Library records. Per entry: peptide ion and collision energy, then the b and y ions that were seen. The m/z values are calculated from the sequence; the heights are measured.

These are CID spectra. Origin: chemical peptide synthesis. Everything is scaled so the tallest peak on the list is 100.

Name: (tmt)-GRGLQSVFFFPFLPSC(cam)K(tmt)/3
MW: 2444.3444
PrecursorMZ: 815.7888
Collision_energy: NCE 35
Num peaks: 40
360.699 9 y4++
376.276 10 y1
414.748 2 b6++
417.241 3 y5++
443.293 1 b2
464.282 4 b7++
490.775 14 y6++
500.314 1 b3
536.306 5 y2
537.817 15 b8++
539.302 15 y7++
611.351 38 b9++
612.836 5 y8++
613.398 6 b4
623.338 6 y3
684.885 70 b10++
720.391 94 y4
733.411 16 b11++
741.457 12 b5
759.904 5 y10++
809.439 5 y11++
833.475 11 y5
852.955 2 y12++
863.488 100 b13++
912.014 2 b14++
916.984 1 y13++
927.557 4 b7
955.530 3 b15++
973.526 1 y14++
980.544 6 y6
1002.037 1 y15++
1035.545 9 b16++
1074.626 4 b8
1077.596 34 y7
1080.087 6 y16++
1221.694 6 b9
1224.665 3 y8
1368.763 16 b10
1371.733 1 y9
1725.968 3 b13

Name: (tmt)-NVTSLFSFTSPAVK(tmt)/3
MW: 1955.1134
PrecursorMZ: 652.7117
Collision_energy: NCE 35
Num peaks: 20
322.221 18 y4++
344.213 12 b1
365.737 12 y5++
376.276 88 y1
416.260 12 y6++
443.282 6 b2
475.344 12 y2
533.311 6 y8++
544.329 12 b3
546.381 12 y3
606.845 65 y9++
631.361 100 b4
706.903 12 y11++
730.466 24 y5
744.445 24 b5
831.514 18 y6
891.514 24 b6
978.546 12 b7
1125.614 12 b8
1313.694 6 b10

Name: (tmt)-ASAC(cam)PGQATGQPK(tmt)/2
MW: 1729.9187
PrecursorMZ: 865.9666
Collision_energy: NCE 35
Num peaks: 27
301.207 8 b1
376.276 8 y1
388.239 13 b2
459.276 20 b3
473.328 100 y2
556.817 4 y9++
601.387 4 y3
619.307 56 b4
636.832 2 y10++
658.409 19 y4
672.351 1 y11++
715.867 1 y12++
716.360 2 b5
759.456 23 y5
773.381 7 b6
830.493 24 y6
901.440 22 b7
958.552 4 y7
972.477 17 b8
1015.573 6 y8
1073.525 13 b9
1112.626 67 y9
1130.546 6 b10
1258.605 50 b11
1272.657 11 y10
1343.694 4 y11
1430.726 8 y12

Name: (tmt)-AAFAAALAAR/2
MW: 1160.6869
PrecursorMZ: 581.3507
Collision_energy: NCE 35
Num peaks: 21
175.119 31 y1
246.156 6 y2
251.161 4 y5++
286.679 5 y6++
301.207 68 b1
317.193 6 y3
322.198 3 y7++
372.244 44 b2
430.277 6 y4
431.251 8 y9++
501.314 32 y5
519.313 51 b3
590.350 31 b4
643.389 62 y7
661.387 70 b5
732.424 100 b6
790.457 68 y8
845.508 45 b7
861.494 83 y9
916.545 48 b8
987.582 74 b9

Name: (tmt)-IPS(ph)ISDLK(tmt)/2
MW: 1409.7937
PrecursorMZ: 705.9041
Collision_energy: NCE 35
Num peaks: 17
343.254 100 b1
376.276 18 y1
402.755 1 y5++
440.307 2 b2
486.254 6 y6++
489.360 70 y2
534.781 5 y7++
604.387 8 y3
607.305 6 b3
691.419 35 y4
720.389 2 b4
804.503 25 y5
807.422 2 b5
922.448 26 b6
971.501 78 y6
1035.532 5 b7
1068.554 55 y7

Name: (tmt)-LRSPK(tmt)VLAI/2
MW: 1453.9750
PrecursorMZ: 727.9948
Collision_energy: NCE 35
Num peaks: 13
343.254 3 b1
499.355 7 b2
520.853 17 b5++
556.871 7 y8++
570.387 42 b6++
586.387 4 b3
626.929 70 b7++
662.447 100 b8++
683.440 1 b4
869.602 12 y6
956.634 12 y7
1112.735 2 y8
1139.766 1 b6

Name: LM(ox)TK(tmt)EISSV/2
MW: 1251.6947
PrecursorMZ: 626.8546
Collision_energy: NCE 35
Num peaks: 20
205.118 4 y2
261.127 6 b2
292.150 12 y3
360.220 3 b4++
362.174 5 b3
405.234 5 y4
424.741 20 b5++
446.271 2 y6++
481.283 46 b6++
496.795 6 y7++
524.799 69 b7++
534.277 8 y5
568.315 100 b8++
570.313 9 y8++
719.432 13 b4
848.475 20 b5
891.535 9 y6
961.559 55 b6
992.583 34 y7
1048.591 8 b7

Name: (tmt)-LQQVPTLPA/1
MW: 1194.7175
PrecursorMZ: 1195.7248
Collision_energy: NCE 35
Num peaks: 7
471.313 6 b2
599.371 26 b3
698.440 70 b4
795.493 1 b5
896.540 12 b6
1009.624 100 b7
1106.677 2 b8

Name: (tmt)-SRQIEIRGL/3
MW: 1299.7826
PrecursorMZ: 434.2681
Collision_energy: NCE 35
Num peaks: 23
132.102 3 y1
189.123 5 y2
229.658 7 y4++
237.155 35 b2++
294.179 2 y5++
301.185 11 b3++
317.202 5 b1
345.224 12 y3
350.721 3 y6++
357.727 17 b4++
414.751 57 y7++
422.248 100 b5++
458.309 55 y4
473.303 10 b2
478.790 21 b6++
492.801 2 y8++
556.841 1 b7++
585.351 19 b8++
587.351 57 y5
700.435 17 y6
714.446 8 b4
828.494 9 y7
843.489 2 b5

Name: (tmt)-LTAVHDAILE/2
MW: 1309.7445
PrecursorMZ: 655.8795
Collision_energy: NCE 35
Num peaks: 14
261.145 2 y2
376.237 2 b5++
433.750 28 b6++
469.269 100 b7++
515.339 2 b3
525.811 53 b8++
582.353 18 b9++
614.407 6 b4
697.352 1 y6
751.466 3 b5
866.493 2 b6
867.457 1 y8
937.530 2 b7
1050.615 2 b8

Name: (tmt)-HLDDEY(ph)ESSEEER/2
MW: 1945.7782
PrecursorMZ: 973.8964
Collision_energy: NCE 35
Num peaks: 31
304.162 16 y2
367.229 23 b1
368.659 2 y6++
433.204 12 y3
480.313 20 b2
562.247 7 y4
595.340 85 b3
606.245 3 b7++
649.279 9 y5
649.761 1 b8++
693.277 1 b9++
710.367 100 b4
734.243 5 y11++
736.311 31 y6
757.798 1 b10++
822.319 3 b11++
839.410 30 b5
865.353 12 y7
886.841 15 b12++
1082.439 5 b6
1108.383 16 y8
1211.482 28 b7
1237.426 34 y9
1298.514 4 b8
1352.453 89 y10
1385.546 2 b9
1467.479 32 y11
1514.589 9 b10
1580.564 20 y12
1643.631 16 b11
1772.674 12 b12

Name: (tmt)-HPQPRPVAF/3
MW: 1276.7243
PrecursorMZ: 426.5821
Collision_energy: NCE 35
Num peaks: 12
166.086 10 y1
237.123 3 y2
296.674 29 b3++
343.703 4 y6++
367.229 78 b1
407.732 1 y7++
456.259 100 y8++
464.282 1 b2
521.311 16 b7++
556.830 77 b8++
592.340 2 b3
686.398 54 y6

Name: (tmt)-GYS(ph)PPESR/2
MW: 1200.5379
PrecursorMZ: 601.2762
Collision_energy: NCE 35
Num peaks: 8
262.151 10 y2
376.652 1 y6++
391.194 1 y3
450.255 2 b2
488.246 1 y4
585.299 100 y5
617.253 3 b3
940.401 7 b6